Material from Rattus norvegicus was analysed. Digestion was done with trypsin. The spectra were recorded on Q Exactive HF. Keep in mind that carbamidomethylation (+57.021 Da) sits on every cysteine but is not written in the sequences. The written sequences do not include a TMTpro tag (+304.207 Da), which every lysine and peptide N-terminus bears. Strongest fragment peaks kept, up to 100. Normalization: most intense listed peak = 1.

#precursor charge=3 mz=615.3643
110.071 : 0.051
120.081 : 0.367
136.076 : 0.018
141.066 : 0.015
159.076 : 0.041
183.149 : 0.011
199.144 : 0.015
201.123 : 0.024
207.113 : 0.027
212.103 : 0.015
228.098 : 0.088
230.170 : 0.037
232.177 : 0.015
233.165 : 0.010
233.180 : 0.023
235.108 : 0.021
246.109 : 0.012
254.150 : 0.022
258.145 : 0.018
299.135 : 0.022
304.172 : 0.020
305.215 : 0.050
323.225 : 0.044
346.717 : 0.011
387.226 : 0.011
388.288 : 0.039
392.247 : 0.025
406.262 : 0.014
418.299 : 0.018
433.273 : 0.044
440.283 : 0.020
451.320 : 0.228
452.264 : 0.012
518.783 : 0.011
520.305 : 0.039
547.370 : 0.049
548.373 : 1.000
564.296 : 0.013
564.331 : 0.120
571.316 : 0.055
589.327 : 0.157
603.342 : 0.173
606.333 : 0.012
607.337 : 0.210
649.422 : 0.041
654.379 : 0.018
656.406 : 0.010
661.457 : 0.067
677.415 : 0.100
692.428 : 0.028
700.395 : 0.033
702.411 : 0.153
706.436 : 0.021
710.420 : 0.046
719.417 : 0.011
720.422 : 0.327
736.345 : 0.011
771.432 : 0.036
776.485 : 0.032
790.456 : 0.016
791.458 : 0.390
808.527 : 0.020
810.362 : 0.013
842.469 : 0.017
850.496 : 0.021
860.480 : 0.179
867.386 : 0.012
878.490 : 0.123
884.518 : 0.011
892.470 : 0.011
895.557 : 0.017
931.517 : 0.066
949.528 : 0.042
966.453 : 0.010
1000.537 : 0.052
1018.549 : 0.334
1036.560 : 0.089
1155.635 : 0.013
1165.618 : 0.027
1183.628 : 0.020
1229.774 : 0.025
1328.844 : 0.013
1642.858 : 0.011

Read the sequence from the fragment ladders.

Neutral mass 1843.071 Da (precursor m/z 615.3643, 3+).

y ladder (C-terminus first), start = water + proton (19.018):
y1 451.320: +432.302 = K(+304.21)
y2 548.373: +97.053 = P
y3 661.457: +113.084 = L/I
y4 808.527: +147.070 = F
y5 895.557: +87.030 = S
The whole peptide (MH+) lies 948.52 above the last y ion, matching an unread stretch

b ladder from the N-terminus, baseline proton = 1.007:
b1 433.273: +432.266 = Q with the terminal +304.21
b2 520.305: +87.032 = S
b3 607.337: +87.032 = S
b4 720.422: +113.085 = L/I
b5 791.458: +71.036 = A
b6 878.490: +87.032 = S
b7 949.528: +71.038 = A
b8 1036.560: +87.032 = S
b9 1183.628: +147.068 = F
Delta mass, final b ion to full peptide (MH+ minus water): 642.44 = an unread stretch

Matched to QSSLASASFLPK, 1843.070 Da calc. Caveat: nothing in these steps tells L from I.

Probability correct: 0.99
Fragment annotation: y2 = 548.373 | b5 = 791.458 | Imm-F = 120.081 | b8-H2O = 1018.549 | b4 = 720.422 | y1 = 451.320 | b3 = 607.337 | b6-H2O = 860.480 | b3-H2O = 589.327 | b4-H2O = 702.411 | b6 = 878.490 | b8 = 1036.560 | internal SAS-H2O = 228.098 | y3 = 661.457 | b7-H2O = 931.517 | whole tag = 305.215 | b1 = 433.273 | b7 = 949.528 | internal AS = 159.076 | b2 = 520.305 | a4 = 692.428 | b9-H2O = 1165.618 | internal SF-CO = 207.113 | internal SL = 201.123 | a6 = 850.496 | internal SF = 235.108 | b9 = 1183.628 | y4 = 808.527 | y10-NH3++ = 654.379 | y5 = 895.557 | internal AS-H2O = 141.066 | a9 = 1155.635 | internal SAS = 246.109